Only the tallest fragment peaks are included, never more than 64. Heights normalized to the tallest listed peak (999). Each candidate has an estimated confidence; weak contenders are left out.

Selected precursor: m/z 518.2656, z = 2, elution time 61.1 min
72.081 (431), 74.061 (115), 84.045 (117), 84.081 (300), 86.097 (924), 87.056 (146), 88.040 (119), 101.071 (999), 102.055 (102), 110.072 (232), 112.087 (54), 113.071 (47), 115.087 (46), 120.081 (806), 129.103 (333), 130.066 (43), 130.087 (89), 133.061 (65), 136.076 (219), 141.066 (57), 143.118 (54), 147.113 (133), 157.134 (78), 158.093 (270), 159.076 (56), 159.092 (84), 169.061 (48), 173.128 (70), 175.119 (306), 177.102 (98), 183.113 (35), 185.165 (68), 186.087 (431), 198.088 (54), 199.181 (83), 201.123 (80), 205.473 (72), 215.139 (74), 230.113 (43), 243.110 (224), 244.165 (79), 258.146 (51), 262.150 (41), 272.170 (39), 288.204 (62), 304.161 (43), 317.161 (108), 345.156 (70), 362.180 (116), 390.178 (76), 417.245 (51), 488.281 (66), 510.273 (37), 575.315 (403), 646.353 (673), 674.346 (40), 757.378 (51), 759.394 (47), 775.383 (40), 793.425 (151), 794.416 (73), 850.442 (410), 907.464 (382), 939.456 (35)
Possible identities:
#1 (cam)-AGGFASALER (80%)
Precursor neutral mass: 1034.517 Da
Assignments:
101.071,a1
86.097,L/I immonium
120.081,F immonium
646.353,y6
186.087,b2
850.442,y8
575.315,y5
907.464,y9
175.119,y1
158.093,a2
243.110,b3
793.425,y7
84.045,E-H2O immonium
362.180,a4
102.055,E immonium
390.178,b4
488.281,y4
141.066,internal-AS-H2O
159.076,internal-AS
112.087,R-NH3 immonium
417.245,y3
230.113,internal-ASA
304.161,y2

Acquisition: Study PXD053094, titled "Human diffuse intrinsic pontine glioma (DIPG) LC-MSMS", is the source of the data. The material is from Homo sapiens. The sample: material: anti-Flag immunoprecipitate from whole-cell lysate; extract: Flag affinity pull-down, SDS-PAGE gel bands. Enzymatic digestion was performed using trypsin. MS2 spectra: HCD, acquired on Q Exactive HF.